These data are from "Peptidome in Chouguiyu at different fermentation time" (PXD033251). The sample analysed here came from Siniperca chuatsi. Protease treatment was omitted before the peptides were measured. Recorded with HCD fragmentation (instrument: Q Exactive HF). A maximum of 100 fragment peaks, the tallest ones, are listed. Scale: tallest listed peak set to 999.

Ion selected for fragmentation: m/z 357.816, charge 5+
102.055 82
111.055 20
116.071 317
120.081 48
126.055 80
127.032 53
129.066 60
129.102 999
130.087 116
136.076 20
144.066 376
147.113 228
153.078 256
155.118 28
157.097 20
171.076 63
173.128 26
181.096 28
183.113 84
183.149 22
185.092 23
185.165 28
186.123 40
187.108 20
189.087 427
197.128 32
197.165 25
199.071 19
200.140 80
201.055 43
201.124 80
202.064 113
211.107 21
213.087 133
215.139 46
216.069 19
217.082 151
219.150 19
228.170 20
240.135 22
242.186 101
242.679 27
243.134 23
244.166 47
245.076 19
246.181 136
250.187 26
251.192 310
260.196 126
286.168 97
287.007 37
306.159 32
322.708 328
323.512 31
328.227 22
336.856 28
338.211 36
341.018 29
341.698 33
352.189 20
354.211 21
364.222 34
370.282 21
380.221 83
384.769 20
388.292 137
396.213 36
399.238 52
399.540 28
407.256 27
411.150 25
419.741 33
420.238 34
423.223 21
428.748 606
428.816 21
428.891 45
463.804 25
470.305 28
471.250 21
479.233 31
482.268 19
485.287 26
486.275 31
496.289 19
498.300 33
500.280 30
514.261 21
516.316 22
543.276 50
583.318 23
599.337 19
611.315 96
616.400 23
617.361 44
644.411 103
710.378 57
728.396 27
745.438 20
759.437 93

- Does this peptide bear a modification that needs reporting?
  No.

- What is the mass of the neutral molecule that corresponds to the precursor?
  From (m/z − 1.00728) × 5 we get 1784.044 Da.

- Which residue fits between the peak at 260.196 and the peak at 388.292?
  The gap amounts to 128.096; the matching residue is lysine (K) at residue mass 128.095.

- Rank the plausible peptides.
  AKVGKADKEIEDLKIK
Estimated confidence: almost certain, 99%

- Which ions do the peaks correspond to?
  147.113 -> y1, 260.196 -> y2, 388.292 -> y3, 251.192 -> y4++, 616.400 -> y5, 745.438 -> y6, 496.289 -> y13+++, 200.140 -> b2, 428.891 -> b12+++, 129.102 -> y1-H2O, 130.087 -> y1-NH3, 242.186 -> y2-H2O, 370.282 -> y3-H2O, 242.679 -> y4-NH3++, 364.222 -> y6-H2O++, 485.287 -> y8-H2O++, 183.113 -> b2-NH3, 354.211 -> prec-H2O^5, 102.055 -> imm(E)

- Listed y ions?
  y1, y2, y3, y4, y5, y6 and y13.

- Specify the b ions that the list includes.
  b2 and b12.